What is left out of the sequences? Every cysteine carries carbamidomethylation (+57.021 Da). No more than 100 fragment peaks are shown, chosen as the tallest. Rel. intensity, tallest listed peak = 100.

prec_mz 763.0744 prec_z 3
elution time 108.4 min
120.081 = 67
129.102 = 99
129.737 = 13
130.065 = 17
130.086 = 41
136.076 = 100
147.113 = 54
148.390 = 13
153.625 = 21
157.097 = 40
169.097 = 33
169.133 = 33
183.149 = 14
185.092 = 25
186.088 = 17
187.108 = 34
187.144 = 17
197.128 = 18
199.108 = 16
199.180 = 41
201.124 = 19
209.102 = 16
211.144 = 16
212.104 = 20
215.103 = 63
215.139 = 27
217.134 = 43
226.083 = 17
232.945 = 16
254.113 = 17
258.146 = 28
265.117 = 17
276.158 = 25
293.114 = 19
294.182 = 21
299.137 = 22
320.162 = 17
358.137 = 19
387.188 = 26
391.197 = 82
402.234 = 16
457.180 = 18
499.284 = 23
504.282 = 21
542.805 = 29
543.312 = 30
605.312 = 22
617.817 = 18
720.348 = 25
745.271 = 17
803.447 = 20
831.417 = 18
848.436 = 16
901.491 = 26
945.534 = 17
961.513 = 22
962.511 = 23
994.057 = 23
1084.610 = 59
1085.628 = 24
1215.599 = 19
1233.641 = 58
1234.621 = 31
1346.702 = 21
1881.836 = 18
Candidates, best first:
#1 VDSPSGTALLLGNTIKDSIEEK (confidence 0.90)
Modifications: none; Theoretical neutral mass: 2286.1955 Da; Precursor error: +2.6 ppm; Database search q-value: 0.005; Observed mass: 2286.201 Da; Residues the ladder does not order: V1-D2, S3-S5, G6-L10, G12-T14, S18-E20
Marked peaks: y1-H2O+ at 129.102; y1-NH3+ at 130.086; y1+ at 147.113; a2+ at 187.108; b2+ at 215.103; y2-H2O+ at 258.146; y2+ at 276.158; y3-H2O+ at 387.188; y5+ at 605.312; y6+ at 720.348; y7-NH3+ at 831.417; y7+ at 848.436; y17++ at 901.491; y8+ at 961.513; y8+ M+1 at 962.511; y11-H2O+ at 1215.599; y11+ at 1233.641; y12+ at 1346.702

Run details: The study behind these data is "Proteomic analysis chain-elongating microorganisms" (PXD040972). Conditions of this sample: organism: Clostridium kluyveri-dominated enrichment culture; material: cell pellet; medium: mineral medium. Protein cleavage by trypsin. Mass spectrometer Q Exactive, fragmentation HCD.